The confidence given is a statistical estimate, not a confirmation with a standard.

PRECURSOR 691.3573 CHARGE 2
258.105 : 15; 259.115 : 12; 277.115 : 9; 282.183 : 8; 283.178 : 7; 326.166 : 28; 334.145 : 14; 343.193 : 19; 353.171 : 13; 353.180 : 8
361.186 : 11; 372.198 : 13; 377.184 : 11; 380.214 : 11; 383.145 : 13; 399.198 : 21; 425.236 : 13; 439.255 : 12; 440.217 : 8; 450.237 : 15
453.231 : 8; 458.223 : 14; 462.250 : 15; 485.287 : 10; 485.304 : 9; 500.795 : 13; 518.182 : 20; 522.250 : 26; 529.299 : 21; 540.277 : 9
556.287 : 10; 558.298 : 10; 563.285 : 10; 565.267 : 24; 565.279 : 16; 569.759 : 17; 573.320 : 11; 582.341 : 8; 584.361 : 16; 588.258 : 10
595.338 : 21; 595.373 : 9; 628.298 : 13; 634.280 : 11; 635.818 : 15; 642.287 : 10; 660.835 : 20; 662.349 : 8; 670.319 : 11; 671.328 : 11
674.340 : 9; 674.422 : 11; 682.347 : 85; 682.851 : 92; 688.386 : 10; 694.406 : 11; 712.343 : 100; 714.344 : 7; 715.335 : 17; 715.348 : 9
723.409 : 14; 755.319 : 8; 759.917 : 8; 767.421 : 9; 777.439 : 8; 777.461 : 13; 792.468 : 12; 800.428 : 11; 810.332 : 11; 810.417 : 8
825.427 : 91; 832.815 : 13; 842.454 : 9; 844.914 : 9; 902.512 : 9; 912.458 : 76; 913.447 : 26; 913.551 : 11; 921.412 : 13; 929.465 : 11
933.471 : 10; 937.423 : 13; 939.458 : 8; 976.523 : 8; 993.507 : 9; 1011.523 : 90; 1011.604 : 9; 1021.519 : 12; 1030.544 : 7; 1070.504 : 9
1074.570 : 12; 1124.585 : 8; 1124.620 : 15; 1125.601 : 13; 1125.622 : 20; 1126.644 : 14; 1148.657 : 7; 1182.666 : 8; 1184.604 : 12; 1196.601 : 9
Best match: QEIVSLFN(deam)AFGR
How sure: almost certain
Calculated monoisotopic mass: 1380.7038 Da
Bonds covered: 7 of 11
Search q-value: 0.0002
Observed mass: 1380.700 Da
Order not shown by the fragments: Q1-E2, A9-R12
Explained peaks:
b2	258.105
a3	343.193
b3-H2O	353.180
y4	450.237
b4-NH3	453.231
b5-NH3	540.277
y5	565.267
p-H2O++	682.347
p-NH3++	682.851
y6	712.343
b7-NH3	800.428
y7	825.427
y8	912.458
y9-H2O	993.507
y9	1011.523
y10	1124.620
y10 M+1	1125.622

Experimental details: The origin of the sample is Homo sapiens. Sample details: material: esophagogastric junction tissue. Proteolysis was carried out with trypsin. Acquired on autoflex.